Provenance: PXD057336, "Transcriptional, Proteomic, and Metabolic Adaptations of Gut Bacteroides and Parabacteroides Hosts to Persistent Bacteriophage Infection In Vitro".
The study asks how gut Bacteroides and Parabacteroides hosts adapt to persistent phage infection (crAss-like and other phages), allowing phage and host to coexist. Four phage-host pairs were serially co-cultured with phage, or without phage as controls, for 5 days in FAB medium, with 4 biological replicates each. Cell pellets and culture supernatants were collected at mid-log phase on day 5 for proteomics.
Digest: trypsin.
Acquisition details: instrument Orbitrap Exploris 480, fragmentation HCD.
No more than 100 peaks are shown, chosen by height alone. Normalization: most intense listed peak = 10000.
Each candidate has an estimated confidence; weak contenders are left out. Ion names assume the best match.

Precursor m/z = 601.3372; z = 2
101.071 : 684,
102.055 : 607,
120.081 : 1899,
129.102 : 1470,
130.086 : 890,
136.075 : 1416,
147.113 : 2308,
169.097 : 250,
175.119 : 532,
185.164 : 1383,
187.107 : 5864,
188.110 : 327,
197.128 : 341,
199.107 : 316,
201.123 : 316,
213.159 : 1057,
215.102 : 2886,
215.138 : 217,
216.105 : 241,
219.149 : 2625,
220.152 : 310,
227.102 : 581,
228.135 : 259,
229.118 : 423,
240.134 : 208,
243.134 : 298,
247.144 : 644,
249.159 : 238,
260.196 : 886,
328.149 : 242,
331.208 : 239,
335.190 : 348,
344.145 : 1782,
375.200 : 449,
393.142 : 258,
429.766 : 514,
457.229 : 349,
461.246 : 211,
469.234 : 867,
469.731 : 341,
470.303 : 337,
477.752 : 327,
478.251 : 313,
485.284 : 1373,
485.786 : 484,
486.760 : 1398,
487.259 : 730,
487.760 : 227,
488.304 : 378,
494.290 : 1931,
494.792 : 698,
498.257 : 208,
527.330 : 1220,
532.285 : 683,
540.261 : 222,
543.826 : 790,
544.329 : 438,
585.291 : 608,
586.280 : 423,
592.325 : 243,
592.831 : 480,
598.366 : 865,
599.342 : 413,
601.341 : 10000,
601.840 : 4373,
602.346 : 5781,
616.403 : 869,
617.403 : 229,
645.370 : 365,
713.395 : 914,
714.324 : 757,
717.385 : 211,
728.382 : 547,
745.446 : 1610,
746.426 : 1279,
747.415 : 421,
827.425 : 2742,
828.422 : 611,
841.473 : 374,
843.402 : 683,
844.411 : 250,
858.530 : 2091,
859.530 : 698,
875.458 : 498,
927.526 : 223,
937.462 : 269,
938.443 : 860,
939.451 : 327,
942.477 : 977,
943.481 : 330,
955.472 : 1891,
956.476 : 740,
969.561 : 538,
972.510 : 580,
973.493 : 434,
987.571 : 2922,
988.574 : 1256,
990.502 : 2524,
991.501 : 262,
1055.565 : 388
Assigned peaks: 601.341 [parent^2+], 187.107 [a(2)], 602.346 [parent^2+ iso2], 601.840 [parent^2+ iso1], 987.571 [y(8)], 215.102 [b(2)], 147.113 [y(1)], 858.530 [y(7)], 494.290 [y(8)^2+], 344.145 [b(3)], 745.446 [y(6)], 129.102 [y(1)-H2O], 185.164 [internal VL-CO], 485.284 [y(8)-H2O^2+], 988.574 [y(8) iso1], 213.159 [internal VL], 942.477 [b(8)], 130.086 [y(1)-NH3], 260.196 [y(2)], 616.403 [y(5)], 543.826 [y(9)^2+], 859.530 [y(7) iso1], 494.792 [y(8)^2+ iso1], 843.402 [b(7)], 102.055 [Imm-E], 969.561 [y(8)-H2O], 429.766 [y(7)^2+], 485.786 [y(8)-H2O^2+ iso1], 544.329 [y(9)^2+ iso1], 229.118 [internal VE], 1055.565 [b(9)], 488.304 [y(4)], 457.229 [b(4)], 943.481 [b(8) iso1], 188.110 [a(2) iso1], 201.123 [internal VE-CO], 243.134 [internal EL], 844.411 [b(7) iso1], 216.105 [b(2) iso1], 617.403 [y(5) iso1], 215.138 [internal EL-CO]
Call: DVELEKEVLK
How sure: very strong
Modifications: none
Monoisotopic mass: 1200.6602 Da
Mass error: -0.3 ppm
Explained intensity: 61%
Bonds covered: 9 of 9
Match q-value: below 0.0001
Stretches of unproven order: none
Apparently also in the isolation window: FVQLESYSTK [z=2] - 247.144 [b(2)], 335.190 [y(3)], 375.200 [b(3)], 498.257 [y(4)], 585.291 [y(5)], 955.472 [y(8)]